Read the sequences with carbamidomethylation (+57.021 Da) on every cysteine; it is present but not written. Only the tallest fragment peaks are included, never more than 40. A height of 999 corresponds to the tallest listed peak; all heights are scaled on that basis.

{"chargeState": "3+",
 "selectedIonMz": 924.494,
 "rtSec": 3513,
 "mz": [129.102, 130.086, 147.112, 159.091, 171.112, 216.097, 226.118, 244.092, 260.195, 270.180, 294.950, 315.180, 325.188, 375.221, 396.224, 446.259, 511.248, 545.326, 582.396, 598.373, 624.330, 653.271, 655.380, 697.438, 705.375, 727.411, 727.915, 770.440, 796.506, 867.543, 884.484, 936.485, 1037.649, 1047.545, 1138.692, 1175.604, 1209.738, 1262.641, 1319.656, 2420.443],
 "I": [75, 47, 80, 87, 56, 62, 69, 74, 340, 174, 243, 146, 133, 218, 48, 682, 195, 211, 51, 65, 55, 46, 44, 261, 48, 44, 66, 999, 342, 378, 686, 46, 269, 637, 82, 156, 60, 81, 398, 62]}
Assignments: 147.112 (y1+), 260.195 (y2+), 375.221 (y3+), 446.259 (y4+), 545.326 (y5+), 770.440 (y7+), 884.484 (y8+), 1047.545 (y9+), 1175.604 (y10+), 1262.641 (y11+), 1319.656 (y12+), 697.438 (b5+), 796.506 (b6+), 867.543 (b7+), 1037.649 (b9+), 1138.692 (b10+), 1209.738 (b11+), 129.102 (y1-H2O+), 130.086 (y1-NH3+), 655.380 (y6-H2O+), 171.112 (internal-VA), 216.097 (internal-SQ), 226.118 (internal-PQ), 244.092 (internal-NE), 325.188 (internal-PQV), 396.224 (internal-PQVA), 511.248 (internal-PQVAD), 624.330 (internal-PQVADL)
First choice: (+42.01)-EKRKLVAGLTANEGSQYNPQVADLK
Estimated probability: 98%
PTMs: acetylation on the N-terminus | Share of listed intensity explained: 86% | From protein: Peroxisome proliferator-activated receptor delta (PPARD, Q03181) | Taxon: Homo sapiens | Precursor neutral mass: 2770.460 Da

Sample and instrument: This sample is of Homo sapiens origin. Fragmentation method: HCD.